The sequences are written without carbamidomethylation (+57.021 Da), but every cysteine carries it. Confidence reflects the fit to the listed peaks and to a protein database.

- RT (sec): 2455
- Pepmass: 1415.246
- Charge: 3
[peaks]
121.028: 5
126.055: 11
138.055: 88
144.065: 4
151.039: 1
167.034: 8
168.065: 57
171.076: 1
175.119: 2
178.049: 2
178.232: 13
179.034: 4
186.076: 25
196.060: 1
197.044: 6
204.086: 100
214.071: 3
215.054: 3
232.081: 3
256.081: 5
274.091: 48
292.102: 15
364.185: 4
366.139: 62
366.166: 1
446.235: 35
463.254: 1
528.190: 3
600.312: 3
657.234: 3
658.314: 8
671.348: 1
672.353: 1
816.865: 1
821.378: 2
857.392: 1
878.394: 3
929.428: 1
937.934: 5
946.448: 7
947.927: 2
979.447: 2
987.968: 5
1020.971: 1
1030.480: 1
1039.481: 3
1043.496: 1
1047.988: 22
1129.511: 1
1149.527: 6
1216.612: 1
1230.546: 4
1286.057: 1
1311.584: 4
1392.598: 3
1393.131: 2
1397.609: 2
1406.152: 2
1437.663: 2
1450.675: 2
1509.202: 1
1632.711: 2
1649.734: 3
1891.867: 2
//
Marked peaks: 175.119 y1 +R | 446.235 y4 +PSS | 658.314 y6 +PD | 821.378 y7 +Y | 878.394 y8 +G | 979.447 y9 +T | 364.185 b3 +TVY | 463.254 b4 +V | 600.312 b5 +H | 671.348 b6 +A | 138.055 HexNAc fragment oxonium | 144.065 HexNAc fragment oxonium | 168.065 HexNAc-2H2O oxonium | 186.076 HexNAc-H2O oxonium | 204.086 HexNAc oxonium | 274.091 NeuAc-H2O oxonium | 292.102 NeuAc oxonium | 366.139 HexHexNAc oxonium | 528.190 Hex2HexNAc oxonium | 657.234 HexHexNAcNeuAc oxonium | 946.448 Y0²⁺ | 1047.988 Y1²⁺ | 1149.527 Y2²⁺ | 1230.546 Y3²⁺ | 1311.584 Y4²⁺ | 1392.598 Y5²⁺
Candidates, best first:
  TVYVHANQTGYPDPSSR, glycosylated (about 2352 Da of glycan, composition uncertain) (0.90)

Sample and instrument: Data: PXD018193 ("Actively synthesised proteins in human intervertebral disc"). The sample under study is from Homo sapiens. Disc explants cultured 7 days in hypoxia with Arg6/Lys4 SILAC medium; pulverised, GuHCl extraction, ethanol precipitation, TCEP/iodoacetamide, Trypsin/LysC digestion; nanoLC C18 50 cm, Orbitrap Fusion Lumos positive DDA HCD. Sample conditions: material: annulus fibrosus; treatment: ex vivo explant culture with heavy arginine and lysine in hypoxia (1% oxygen); time: 7 days; medium: arginine- and lysine-free alpha-MEM with 10% dialysed FBS, Arg6 and Lys4. Digestion: trypsin. MS2 spectra: HCD, acquired on Orbitrap Fusion Lumos.